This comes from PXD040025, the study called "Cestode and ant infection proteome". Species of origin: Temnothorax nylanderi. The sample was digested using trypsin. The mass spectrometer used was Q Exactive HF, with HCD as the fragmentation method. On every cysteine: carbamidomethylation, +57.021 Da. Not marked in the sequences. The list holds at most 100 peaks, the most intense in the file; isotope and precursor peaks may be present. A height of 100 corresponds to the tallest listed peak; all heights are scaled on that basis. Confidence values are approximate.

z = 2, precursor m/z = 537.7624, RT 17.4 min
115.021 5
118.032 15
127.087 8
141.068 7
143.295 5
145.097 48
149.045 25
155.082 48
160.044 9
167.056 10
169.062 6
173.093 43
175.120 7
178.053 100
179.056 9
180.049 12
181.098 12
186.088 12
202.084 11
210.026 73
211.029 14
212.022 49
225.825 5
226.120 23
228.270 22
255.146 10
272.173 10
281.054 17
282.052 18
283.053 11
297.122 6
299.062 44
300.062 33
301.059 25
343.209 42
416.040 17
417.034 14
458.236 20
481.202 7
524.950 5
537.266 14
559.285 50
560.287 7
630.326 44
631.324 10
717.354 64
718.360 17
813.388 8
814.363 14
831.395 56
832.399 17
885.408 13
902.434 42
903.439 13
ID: ATANSATDAPR [99%]
Modifications: none
Cleavages seen: 9 of 10
Observed mass: 1073.510 Da
Order not shown by the fragments: A1-T2
Annotated peaks: 145.097 -> a2; 155.082 -> b2-H2O; 173.093 -> b2; 175.120 -> y1; 186.088 -> int AN; 202.084 -> int NS; 226.120 -> b3-H2O; 255.146 -> y2-NH3; 272.173 -> y2; 343.209 -> y3; 458.236 -> y4; 559.285 -> y5; 560.287 -> y5 13C; 630.326 -> y6; 631.324 -> y6 13C; 717.354 -> y7; 718.360 -> y7 13C; 813.388 -> y8-H2O; 814.363 -> y8-NH3; 831.395 -> y8; 832.399 -> y8 13C; 885.408 -> y9-NH3; 902.434 -> y9; 903.439 -> y9 13C